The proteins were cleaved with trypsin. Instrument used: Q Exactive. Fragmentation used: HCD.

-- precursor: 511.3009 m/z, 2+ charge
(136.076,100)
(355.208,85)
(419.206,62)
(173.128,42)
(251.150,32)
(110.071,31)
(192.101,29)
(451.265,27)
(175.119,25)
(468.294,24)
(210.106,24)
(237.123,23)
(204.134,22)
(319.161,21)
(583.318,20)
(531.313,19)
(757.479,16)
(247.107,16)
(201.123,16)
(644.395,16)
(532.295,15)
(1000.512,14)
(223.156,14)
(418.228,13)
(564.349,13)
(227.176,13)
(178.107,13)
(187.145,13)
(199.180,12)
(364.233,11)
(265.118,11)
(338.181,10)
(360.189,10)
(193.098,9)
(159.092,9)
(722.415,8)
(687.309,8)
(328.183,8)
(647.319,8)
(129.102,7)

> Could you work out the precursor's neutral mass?
Take the m/z, subtract 1.00728, multiply what remains by 2, and you get 1020.587 Da.

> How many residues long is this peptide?
9 residues long.

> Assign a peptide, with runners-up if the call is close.
YTLILVDGK (0.99)

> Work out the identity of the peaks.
[(129.10, "y1-H2O+"), (136.08, "Y immonium"), (204.13, "y2+"), (237.12, "a2+"), (247.11, "b2-H2O+"), (265.12, "b2+"), (319.16, "y3+"), (328.18, "int LVD"), (360.19, "b3-H2O+"), (418.23, "y4+"), (531.31, "y5+"), (644.40, "y6+"), (757.48, "y7+")]

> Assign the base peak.
The signal at m/z 136.076 is annotated Y immonium: the immonium ion of tyrosine.